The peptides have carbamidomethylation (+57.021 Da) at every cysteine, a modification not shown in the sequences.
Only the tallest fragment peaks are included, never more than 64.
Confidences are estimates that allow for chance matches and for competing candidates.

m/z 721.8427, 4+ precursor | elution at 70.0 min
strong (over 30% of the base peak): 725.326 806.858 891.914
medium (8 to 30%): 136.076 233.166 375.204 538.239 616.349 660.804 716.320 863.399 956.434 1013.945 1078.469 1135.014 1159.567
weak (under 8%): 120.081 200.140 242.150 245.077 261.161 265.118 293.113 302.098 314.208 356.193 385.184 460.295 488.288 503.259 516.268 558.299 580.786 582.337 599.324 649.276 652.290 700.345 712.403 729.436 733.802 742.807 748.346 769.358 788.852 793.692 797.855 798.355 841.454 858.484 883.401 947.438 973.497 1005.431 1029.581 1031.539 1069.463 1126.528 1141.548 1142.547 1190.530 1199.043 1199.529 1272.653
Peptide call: IFNIQLEDEGIYECEAENNRGKDK, 99%
Calculated mass: 2883.3345 Da
Cleavages seen: 14 of 23
Measured neutral mass: 2883.342 Da
Order not fixed by the main ion series: I1-F2, A16-K24
Assignments: [(120.08, "immonium F"), (136.08, "immonium Y"), (233.17, "a2"), (242.15, "int(IQ)"), (245.08, "int(ED)"), (261.16, "b2"), (265.12, "int(YE-CO)"), (293.11, "int(YE)"), (302.10, "int(DEG)"), (356.19, "int(NIQ)"), (375.20, "b3"), (460.30, "a4"), (488.29, "b4"), (516.27, "y9++"), (538.24, "y13+++"), (580.79, "y10++"), (599.32, "b5-NH3"), (616.35, "b5"), (652.29, "y11-NH3++"), (660.80, "y11++"), (712.40, "b6-NH3"), (716.32, "y12-H2O++"), (725.33, "y12++"), (729.44, "b6"), (797.86, "y13-H2O++"), (798.36, "y13-NH3++"), (806.86, "y13++"), (841.45, "b7-NH3"), (858.48, "b7"), (863.40, "y14++"), (883.40, "y15-NH3++"), (891.91, "y15++"), (947.44, "y16-H2O++"), (956.43, "y16++"), (973.50, "b8"), (1005.43, "y17-NH3++"), (1013.95, "y17++"), (1031.54, "y9"), (1069.46, "y18-H2O++"), (1078.47, "y18++"), (1135.01, "y19++"), (1141.55, "b10-H2O"), (1142.55, "b10-NH3"), (1159.57, "b10"), (1190.53, "y20-NH3++"), (1199.04, "y20++"), (1272.65, "b11")]

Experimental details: Proteins were digested with trypsin. Fragmentation by HCD; spectra measured on Orbitrap Fusion Lumos.